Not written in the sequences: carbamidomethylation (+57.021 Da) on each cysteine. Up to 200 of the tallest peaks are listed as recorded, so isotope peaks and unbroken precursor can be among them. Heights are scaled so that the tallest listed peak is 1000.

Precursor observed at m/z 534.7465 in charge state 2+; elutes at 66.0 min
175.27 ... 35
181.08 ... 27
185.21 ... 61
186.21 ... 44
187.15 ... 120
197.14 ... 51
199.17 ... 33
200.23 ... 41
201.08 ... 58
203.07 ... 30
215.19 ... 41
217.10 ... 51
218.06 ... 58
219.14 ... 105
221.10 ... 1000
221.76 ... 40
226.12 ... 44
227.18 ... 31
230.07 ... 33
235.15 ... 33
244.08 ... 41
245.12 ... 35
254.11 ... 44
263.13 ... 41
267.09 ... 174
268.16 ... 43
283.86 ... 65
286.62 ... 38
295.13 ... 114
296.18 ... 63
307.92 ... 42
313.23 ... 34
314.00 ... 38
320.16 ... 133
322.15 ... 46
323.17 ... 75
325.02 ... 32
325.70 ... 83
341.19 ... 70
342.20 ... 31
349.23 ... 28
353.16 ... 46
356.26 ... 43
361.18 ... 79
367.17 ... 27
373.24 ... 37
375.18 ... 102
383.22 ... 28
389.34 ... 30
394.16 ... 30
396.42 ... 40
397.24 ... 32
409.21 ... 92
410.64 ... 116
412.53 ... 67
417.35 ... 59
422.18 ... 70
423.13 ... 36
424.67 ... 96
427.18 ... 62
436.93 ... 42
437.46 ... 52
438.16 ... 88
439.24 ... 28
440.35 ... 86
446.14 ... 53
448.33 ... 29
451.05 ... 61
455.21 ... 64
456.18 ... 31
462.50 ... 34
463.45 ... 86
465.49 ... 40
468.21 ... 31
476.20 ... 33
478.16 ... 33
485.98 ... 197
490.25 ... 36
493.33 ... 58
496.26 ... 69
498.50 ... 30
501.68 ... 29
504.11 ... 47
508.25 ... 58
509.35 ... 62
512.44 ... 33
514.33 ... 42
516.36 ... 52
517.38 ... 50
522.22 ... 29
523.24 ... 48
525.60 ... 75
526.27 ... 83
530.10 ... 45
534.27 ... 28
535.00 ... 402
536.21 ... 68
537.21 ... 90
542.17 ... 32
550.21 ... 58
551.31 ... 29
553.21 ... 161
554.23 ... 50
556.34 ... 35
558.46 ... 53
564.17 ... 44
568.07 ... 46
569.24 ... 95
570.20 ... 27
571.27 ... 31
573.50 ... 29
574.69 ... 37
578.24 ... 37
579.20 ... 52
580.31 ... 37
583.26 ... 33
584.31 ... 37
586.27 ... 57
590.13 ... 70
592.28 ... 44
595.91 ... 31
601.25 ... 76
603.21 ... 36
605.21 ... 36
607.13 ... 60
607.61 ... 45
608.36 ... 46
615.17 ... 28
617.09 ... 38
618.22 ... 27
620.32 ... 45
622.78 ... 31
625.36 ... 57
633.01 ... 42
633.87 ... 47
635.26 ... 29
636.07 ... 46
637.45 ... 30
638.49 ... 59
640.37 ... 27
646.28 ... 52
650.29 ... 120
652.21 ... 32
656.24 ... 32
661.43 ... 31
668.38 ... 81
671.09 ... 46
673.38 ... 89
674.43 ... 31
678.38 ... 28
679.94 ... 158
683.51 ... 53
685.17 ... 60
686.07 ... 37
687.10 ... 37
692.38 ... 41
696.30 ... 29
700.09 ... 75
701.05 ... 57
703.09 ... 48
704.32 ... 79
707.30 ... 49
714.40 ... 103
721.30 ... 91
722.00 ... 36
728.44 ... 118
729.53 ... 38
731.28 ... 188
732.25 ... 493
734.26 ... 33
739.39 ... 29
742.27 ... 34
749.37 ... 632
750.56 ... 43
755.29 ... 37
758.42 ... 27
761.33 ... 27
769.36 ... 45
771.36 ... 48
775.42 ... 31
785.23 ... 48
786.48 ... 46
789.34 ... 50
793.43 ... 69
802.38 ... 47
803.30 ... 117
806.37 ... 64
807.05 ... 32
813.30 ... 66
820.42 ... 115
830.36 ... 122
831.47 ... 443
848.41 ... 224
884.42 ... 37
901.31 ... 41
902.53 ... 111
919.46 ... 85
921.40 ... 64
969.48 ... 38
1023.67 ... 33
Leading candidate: YMNSGPVVAM (confidence 99%)
Modified residues: none
Theoretical neutral mass: 1067.4780 Da
Cleavages seen: 8 of 9
Cleavage: one end was not made by the enzyme
Residues whose order the peaks leave open: Y1-M2
Peak identities: 221.10 -> y2 | 267.09 -> a2 | 295.13 -> b2 | 320.16 -> y3 | 409.21 -> b3 | 468.21 -> a4 | 478.16 -> b4-H2O | 496.26 -> b4 | 553.21 -> b5 | 554.23 -> b5 M+1 | 650.29 -> b6 | 721.30 -> a7 | 731.28 -> b7-H2O | 732.25 -> b7-NH3 | 749.37 -> b7 | 750.56 -> b7 M+1 | 820.42 -> a8 | 830.36 -> b8-H2O | 831.47 -> b8-NH3 | 848.41 -> b8 | 919.46 -> b9

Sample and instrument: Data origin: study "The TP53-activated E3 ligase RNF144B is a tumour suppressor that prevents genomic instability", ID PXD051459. Derived from Mus musculus. Experimental condition: material: oncogene-expressing (E1A, HRas G12V) mouse embryonic fibroblasts; genotype: Rnf144b knockdown (shRNA); medium: DMEM with 10% FBS. Enzyme used for proteolysis: trypsin. For these measurements the instrument was Orbitrap Eclipse and fragmentation was done by HCD. Expect fragment mass errors of up to 0.5 m/z.